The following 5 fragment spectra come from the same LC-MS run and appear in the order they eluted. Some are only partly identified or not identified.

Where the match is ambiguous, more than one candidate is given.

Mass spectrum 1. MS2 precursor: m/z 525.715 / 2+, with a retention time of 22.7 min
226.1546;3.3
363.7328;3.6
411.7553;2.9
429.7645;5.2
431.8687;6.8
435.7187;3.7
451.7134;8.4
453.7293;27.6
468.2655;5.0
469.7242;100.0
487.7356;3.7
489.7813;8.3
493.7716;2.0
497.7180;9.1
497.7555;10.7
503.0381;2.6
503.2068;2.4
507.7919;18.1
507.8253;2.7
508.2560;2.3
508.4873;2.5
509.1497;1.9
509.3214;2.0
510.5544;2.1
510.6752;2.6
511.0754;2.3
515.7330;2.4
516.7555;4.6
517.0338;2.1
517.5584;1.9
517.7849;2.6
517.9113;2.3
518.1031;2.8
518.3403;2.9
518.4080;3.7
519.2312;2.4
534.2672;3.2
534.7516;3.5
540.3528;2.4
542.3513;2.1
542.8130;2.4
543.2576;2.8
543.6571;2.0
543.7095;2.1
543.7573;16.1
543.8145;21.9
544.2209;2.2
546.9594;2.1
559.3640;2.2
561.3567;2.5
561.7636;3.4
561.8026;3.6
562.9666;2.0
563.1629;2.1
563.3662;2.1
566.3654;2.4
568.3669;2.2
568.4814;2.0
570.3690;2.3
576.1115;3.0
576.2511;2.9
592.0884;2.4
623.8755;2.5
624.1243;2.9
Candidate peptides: unassigned

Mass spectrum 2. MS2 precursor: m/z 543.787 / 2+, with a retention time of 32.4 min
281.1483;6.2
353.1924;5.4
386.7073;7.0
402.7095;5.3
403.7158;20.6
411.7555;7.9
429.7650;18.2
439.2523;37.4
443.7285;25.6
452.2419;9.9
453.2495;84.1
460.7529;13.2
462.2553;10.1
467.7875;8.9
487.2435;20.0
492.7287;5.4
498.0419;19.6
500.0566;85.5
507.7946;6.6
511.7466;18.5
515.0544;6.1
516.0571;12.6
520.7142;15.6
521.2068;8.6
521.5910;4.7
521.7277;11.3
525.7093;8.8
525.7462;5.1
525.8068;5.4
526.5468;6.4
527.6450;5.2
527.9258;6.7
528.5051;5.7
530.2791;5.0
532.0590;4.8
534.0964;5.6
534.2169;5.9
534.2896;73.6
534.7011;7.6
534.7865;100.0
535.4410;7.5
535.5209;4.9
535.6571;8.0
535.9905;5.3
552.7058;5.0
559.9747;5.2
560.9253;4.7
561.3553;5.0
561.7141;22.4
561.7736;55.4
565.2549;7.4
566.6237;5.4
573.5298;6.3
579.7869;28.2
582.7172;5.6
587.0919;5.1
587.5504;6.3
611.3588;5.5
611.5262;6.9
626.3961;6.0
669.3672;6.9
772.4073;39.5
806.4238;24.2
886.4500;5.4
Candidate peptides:
* ISNPTRHVY | fairly high, 95%
Order taken from the database: P4-R6
Assignments: y2 281.1483, y6 772.4073, y6^2 386.7073, y7 886.4500, y7^2 443.7285, y8^2 487.2435, b6 669.3672, b7 806.4238, b7^2 403.7158, b8^2 453.2495, prec-H2O^2 534.7865

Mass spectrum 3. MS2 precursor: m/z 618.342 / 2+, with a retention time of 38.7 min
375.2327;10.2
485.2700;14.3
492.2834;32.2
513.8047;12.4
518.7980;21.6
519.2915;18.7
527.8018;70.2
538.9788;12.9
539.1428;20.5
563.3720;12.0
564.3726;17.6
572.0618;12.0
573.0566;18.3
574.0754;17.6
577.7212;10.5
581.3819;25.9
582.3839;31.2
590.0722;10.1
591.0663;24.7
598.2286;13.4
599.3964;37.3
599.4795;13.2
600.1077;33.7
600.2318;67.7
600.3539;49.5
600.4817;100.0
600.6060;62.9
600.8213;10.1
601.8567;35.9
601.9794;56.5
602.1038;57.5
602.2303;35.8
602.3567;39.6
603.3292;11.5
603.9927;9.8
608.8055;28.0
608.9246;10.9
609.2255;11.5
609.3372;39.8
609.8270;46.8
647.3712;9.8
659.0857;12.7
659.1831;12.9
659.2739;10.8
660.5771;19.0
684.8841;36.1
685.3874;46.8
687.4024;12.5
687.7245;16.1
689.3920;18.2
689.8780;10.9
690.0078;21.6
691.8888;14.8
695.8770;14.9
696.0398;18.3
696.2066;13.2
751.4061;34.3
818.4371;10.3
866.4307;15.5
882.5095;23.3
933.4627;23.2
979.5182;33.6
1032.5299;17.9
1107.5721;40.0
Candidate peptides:
* KQIDRQLTAY | high, 99%
Order taken from the database: R5-L7
Assignments: y6 751.4061, y7 866.4307, y8 979.5182, y9 1107.5721, b4 485.2700, b7 882.5095, b8^2 492.2834, b9^2 527.8018, b9-H2O^2 518.7980, b9-NH3^2 519.2915, prec-H2O^2 609.3372, prec-NH3^2 609.8270
Probably co-isolated: TTVDESQVVTR, 2+, precursor 617.82. Ions: y3 375.2327, y5 602.3567, y6 689.3920, y7 818.4371, y8 933.4627, y9 1032.5299

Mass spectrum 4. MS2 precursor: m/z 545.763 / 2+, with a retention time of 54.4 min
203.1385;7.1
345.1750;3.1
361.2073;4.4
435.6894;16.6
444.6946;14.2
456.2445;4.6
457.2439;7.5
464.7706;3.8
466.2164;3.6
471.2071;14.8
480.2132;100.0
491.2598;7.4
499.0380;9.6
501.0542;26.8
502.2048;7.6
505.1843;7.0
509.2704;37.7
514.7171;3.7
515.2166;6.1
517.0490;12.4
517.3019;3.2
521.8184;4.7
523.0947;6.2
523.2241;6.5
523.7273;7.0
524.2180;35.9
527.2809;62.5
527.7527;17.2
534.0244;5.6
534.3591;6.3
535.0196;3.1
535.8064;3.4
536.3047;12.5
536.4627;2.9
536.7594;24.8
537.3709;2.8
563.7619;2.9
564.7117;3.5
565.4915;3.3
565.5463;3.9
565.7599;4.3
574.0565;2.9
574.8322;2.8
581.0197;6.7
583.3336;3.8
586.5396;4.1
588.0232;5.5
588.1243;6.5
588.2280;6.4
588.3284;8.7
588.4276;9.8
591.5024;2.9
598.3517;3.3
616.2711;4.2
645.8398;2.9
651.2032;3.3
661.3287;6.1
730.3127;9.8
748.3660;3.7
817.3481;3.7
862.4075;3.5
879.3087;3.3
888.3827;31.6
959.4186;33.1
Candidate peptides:
* REEWESAAL | low, 60%
Assignments: y2 203.1385, y4 361.2073, b5 730.3127, b6 817.3481, b7 888.3827, b7^2 444.6946, b8 959.4186, b8^2 480.2132, b7-H2O^2 435.6894, b8-H2O^2 471.2071, prec-H2O^2 536.7594

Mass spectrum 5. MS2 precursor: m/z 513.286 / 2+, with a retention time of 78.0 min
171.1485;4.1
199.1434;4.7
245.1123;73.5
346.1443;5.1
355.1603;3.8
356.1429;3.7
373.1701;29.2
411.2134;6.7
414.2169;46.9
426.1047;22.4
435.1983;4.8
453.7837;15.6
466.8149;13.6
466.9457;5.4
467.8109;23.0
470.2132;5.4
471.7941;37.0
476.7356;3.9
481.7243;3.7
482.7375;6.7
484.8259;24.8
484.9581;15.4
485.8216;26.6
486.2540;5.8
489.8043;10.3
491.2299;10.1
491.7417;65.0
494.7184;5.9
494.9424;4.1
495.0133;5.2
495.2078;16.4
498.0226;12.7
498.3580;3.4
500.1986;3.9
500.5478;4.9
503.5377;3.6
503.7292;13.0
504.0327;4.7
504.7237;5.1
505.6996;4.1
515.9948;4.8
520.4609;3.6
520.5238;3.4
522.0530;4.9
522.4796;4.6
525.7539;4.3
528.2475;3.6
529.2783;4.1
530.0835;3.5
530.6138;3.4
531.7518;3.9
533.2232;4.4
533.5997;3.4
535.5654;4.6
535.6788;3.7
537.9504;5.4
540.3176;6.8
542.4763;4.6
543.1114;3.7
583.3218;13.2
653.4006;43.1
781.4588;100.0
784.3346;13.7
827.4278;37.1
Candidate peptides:
* VVPPFLQPE | fairly high, 85%
Order taken from the database: P3-F5, P8-E9
Assignments: y2 245.1123, y3 373.1701, y4 486.2540, y7 827.4278, b2 199.1434, b5 540.3176, b6 653.4006, b7 781.4588, y3-H2O 355.1603, y3-NH3 356.1429, a2 171.1485, int. PPFLQ 583.3218

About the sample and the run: Sampled organism(s): Homo sapiens. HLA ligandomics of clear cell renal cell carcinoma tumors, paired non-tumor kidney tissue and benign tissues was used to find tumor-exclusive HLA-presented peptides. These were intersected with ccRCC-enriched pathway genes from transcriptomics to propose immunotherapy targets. Conditions of this sample: material: tumor tissue; clinical group: clear cell renal cell carcinoma; extract: HLA class I peptides (W6/32 immunoprecipitation). Keep in mind that nobody digested this sample with a protease before measuring it. The mass spectrometer used was LTQ Orbitrap, with CID as the fragmentation method.